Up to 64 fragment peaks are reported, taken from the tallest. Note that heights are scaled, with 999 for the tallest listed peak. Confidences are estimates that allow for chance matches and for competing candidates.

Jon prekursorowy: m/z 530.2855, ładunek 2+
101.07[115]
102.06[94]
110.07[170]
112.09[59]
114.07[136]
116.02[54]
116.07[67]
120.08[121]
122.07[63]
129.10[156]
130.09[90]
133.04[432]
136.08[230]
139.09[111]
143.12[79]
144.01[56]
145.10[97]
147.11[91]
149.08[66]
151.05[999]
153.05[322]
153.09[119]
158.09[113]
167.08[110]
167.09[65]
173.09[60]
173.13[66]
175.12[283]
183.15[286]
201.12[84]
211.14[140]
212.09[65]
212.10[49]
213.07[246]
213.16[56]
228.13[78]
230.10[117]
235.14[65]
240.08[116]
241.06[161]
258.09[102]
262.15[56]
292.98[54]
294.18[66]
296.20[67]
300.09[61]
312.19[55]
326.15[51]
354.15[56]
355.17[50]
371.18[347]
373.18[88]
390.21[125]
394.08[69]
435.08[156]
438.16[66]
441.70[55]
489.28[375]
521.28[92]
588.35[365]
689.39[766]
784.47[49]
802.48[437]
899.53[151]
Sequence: C(cam)PLTVVQSR, probability 99%
Modifications: carbamidomethylation on C1 | Error: +2.1 ppm | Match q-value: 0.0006 | Neutral mass: 1058.556 Da | Order not shown by the fragments: none
Annotated peaks: Imm-Q = 101.07, Imm-R-NH3 = 112.09, a1 = 133.04, y1-NH3 = 158.09, internal-TV-CO = 173.13, y1 = 175.12, internal-PL-CO = 183.15, internal-TV = 201.12, internal-PL = 211.14, internal-VQ = 228.13, a2 = 230.10, b2-H2O = 240.08, b2 = 258.09, y2 = 262.15, internal-PLT-H2O = 294.18, internal-PLT = 312.19, b3 = 371.18, y3-NH3 = 373.18, y3 = 390.21, y4 = 489.28, parent-H2O^2+ = 521.28, y5 = 588.35, y6 = 689.39, y7-H2O = 784.47, y7 = 802.48, y8 = 899.53

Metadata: Peptides were generated by digestion with trypsin.